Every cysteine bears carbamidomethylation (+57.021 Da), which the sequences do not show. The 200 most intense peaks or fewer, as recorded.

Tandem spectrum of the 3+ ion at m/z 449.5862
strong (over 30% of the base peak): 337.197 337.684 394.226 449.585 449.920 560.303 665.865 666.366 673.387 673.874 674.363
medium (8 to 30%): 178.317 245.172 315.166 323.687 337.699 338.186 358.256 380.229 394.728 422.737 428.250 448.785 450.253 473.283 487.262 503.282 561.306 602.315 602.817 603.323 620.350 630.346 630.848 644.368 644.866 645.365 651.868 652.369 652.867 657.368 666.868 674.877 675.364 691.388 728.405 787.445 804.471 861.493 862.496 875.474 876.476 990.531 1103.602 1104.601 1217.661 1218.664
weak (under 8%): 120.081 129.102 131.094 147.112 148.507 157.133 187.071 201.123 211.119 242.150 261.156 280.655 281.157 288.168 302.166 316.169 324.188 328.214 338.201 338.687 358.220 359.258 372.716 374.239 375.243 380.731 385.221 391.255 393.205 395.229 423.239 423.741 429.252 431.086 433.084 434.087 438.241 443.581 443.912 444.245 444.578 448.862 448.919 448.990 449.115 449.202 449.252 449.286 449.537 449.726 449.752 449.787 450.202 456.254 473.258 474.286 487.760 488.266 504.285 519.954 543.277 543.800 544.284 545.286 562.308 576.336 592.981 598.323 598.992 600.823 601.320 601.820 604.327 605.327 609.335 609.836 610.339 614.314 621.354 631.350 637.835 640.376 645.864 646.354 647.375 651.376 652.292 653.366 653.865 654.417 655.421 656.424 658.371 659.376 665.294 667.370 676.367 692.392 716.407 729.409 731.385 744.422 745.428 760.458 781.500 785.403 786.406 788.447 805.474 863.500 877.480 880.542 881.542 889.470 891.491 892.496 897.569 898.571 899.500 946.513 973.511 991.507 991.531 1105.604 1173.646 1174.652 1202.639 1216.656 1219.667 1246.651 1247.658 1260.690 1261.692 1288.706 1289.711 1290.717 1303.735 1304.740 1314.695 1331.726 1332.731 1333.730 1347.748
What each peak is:
147.112 y1 +K
261.156 y2 +N
374.239 y3 +L
503.282 y4 +E
560.303 y5 +G
280.655 y5 2+
673.387 y6 +L
337.197 y6 2+
744.422 y7 +A
372.716 y7 2+
891.491 y8 +F
131.094 z1 +K
358.220 z3 +LN
487.262 z4 +E
544.284 z5 +G
728.405 z7 +AL
875.474 z8 +F
438.241 z8 2+
630.346 z11 2+ +RLD
456.254 b4
603.323 b5 +F
302.166 b5 2+
337.684 b6 2+ +A
787.445 b7 +L
394.226 b7 2+
422.737 b8 2+ +G
973.511 b9 +E
543.800 b10 2+ +L
600.823 b11 2+ +N
245.172 c2 +AR
358.256 c3 +L
473.283 c4 +D
620.350 c5 +F
691.388 c6 +A
804.471 c7 +L
861.493 c8 +G
990.531 c9 +E
1217.661 c11 +LN
609.335 c11 2+
129.102 y1-H2O
543.277 y5-NH3
658.371 z6+H
729.409 z7+H
876.476 z8+H
991.507 z9+H
1260.690 z11+H
211.119 b2-NH3
385.221 b7-H2O 2+
1216.656 c11-H
443.581 precursor-H2O 3+
443.912 precursor-NH3 3+
449.585 precursor 3+
673.874 precursor 2+
187.071 internal GE
242.150 internal ALG
120.081 imm. F
281.157 y5 2+ 13C
337.699 y6 2+ 13C
338.186 b6 2+ 13C
338.201 y6 2+ 13C2
338.687 b6 2+ 13C2
359.258 c3 13C
375.243 y3 13C
394.728 b7 2+ 13C
395.229 b7 2+ 13C2
423.239 b8 2+ 13C
423.741 b8 2+ 13C2
444.245 precursor-NH3 3+ 13C
444.578 precursor-NH3 3+ 13C2
474.286 c4 13C
488.266 z4 13C
504.285 y4 13C
545.286 z5 13C
561.306 y5 13C
562.308 y5 13C2
604.327 b5 13C
605.327 b5 13C2
609.836 c11 2+ 13C
610.339 c11 2+ 13C2
621.354 c5 13C
630.848 z11 2+ 13C
631.350 z11 2+ 13C2
659.376 z6+H 13C
692.392 c6 13C
745.428 y7 13C
788.447 b7 13C
805.474 c7 13C
862.496 c8 13C
863.500 c8 13C2
877.480 z8+H 13C
892.496 y8 13C
991.531 c9 13C
1218.664 c11 13C
1219.667 c11 13C2
1261.692 z11+H 13C
Top candidate: ARLDFALGELNK
Reliability: 99%
Mods: none; Formula: C60H99N17O18; Bond coverage: 11 of 11; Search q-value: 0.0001; Observed mass: 1345.737 Da; Residues the ladder does not order: none

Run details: The sample: organism: Homo sapiens; method: Orbitrap Fusion Lumos, trypsin digest, EThcD. Digestion was done with trypsin. Peptide fragmentation: EThcD.